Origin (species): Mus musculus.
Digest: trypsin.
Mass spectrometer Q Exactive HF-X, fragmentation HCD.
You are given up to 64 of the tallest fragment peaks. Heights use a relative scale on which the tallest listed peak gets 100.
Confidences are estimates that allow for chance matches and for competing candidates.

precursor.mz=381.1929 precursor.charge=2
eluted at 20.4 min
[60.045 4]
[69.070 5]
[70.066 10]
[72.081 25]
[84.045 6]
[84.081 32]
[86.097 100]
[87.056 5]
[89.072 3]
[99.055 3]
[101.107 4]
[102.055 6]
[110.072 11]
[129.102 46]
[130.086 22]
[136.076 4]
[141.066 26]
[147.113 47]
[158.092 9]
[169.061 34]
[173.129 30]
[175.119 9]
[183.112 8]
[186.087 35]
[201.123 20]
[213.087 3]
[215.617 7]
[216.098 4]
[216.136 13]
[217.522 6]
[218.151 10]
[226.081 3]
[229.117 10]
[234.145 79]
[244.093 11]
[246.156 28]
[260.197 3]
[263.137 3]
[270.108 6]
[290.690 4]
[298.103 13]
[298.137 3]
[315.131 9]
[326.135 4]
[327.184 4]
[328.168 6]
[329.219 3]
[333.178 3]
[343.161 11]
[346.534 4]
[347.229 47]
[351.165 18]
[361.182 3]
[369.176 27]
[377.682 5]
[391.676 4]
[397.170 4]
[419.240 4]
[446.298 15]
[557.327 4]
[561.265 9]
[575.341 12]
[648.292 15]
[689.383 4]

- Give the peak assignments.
  * 175.119 = y1+
* 246.156 = y2+
* 361.182 = y3+
* 561.265 = y5+
* 648.292 = y6+
* 201.123 = b2+
* 158.092 = y1-NH3+
* 183.112 = b2-H2O+
* 173.129 = a2+
* 60.045 = imm. S
* 84.045 = imm. E-H2O
* 86.097 = imm. L/I
* 102.055 = imm. E

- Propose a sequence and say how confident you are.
  ISAEDAR, firm

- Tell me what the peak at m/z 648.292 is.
  For m/z 648.292, the assignment is y6+: the last 6 residues (SAEDAR), charge 1+.

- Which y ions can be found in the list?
  y1, y2, y3, y5 and y6.

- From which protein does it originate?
  Cyclin-dependent kinase 16 (Cdk16, Q04735), residues 435 to 441.